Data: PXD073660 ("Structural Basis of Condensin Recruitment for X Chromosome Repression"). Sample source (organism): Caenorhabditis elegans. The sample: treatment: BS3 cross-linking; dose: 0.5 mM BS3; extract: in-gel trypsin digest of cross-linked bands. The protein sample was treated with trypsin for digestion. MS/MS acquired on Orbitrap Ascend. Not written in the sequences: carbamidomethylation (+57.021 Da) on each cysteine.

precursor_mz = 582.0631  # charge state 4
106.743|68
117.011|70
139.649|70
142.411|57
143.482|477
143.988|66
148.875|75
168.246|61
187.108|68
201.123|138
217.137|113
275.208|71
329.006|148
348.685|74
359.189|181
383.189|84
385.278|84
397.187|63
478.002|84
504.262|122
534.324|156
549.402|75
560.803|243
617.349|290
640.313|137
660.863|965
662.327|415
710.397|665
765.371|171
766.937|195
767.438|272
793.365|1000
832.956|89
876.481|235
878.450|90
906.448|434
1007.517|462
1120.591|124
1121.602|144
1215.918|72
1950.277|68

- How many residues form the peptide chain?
  21 residues.

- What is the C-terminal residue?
  Lysine, symbol K.

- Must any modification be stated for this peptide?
  No.

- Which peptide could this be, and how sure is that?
  GVRDYAMIVSLLMNEVTSAKK
Reliability: 99%

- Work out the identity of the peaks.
  793.365  b7
660.863  y12^2
710.397  y13^2
1007.517  y9
906.448  b8
662.327  b6
617.349  y11^2
767.438  y14^2 13C
560.803  y10^2
876.481  y8
766.937  y14^2
359.189  int. VTSA
765.371  a7
534.324  y5
1121.602  y10 13C
201.123  int. SL
1120.591  y10
504.262  y9^2
878.450  a8
275.208  y2
187.108  int. VS
397.187  b7^2

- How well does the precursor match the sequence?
  The calculated m/z comes out at 582.0631, for an error of 0.0 ppm.